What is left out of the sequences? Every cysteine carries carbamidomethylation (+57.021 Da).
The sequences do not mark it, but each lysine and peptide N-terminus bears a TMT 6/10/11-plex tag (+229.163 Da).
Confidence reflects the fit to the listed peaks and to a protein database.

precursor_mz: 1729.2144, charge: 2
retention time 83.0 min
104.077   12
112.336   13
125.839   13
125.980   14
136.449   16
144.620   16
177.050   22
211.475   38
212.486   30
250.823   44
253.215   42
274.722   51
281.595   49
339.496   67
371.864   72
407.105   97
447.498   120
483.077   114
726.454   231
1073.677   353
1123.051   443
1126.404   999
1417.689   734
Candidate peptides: no confident match
Observed mass: 3456.414 Da

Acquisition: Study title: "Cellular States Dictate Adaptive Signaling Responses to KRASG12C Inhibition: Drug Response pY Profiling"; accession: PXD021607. Origin (species): Homo sapiens. The peptides come from proteins digested with trypsin. Measured on Q Exactive.